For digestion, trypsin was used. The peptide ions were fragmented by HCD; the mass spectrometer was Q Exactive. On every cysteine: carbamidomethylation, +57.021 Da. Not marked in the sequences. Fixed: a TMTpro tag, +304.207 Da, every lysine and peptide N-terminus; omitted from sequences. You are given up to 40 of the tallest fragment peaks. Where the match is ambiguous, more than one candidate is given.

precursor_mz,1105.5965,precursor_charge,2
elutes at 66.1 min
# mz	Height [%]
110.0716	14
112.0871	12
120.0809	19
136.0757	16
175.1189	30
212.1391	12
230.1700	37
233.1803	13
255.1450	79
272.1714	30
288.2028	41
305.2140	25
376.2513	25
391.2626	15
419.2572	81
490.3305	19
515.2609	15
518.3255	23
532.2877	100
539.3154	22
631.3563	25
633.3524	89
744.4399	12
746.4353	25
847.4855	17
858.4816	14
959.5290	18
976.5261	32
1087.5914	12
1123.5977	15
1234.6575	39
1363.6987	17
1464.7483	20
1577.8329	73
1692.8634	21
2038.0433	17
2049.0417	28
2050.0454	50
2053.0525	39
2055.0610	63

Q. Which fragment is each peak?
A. y1 +R (175.1189), y2 +P (272.1714), y4 +PY (532.2877), y5 +V (631.3563), y6 +L (744.4399), y7 +N (858.4816), y8 +T (959.5290), y9 +Q (1087.5914), y10 +F (1234.6575), y11 +E (1363.6987), y12 +T (1464.7483), y13 +L (1577.8329), y14 +D (1692.8634), b1 +N (419.2572), b2 +V (518.3255), b3 +D (633.3524), b4 +L (746.4353), b5 +T (847.4855), b6 +E (976.5261), b7 +F (1123.5977), y2-NH3 (255.1450), y4-NH3 (515.2609), a1 (391.2626), a2 (490.3305), imm R-NH3 (112.0871), imm F (120.0809), imm Y (136.0757), tag ion (305.2140)

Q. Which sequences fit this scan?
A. NVDLTEFQTNLVPYPR [0.99]

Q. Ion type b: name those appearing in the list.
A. b1, b2, b3, b4, b5, b6 and b7.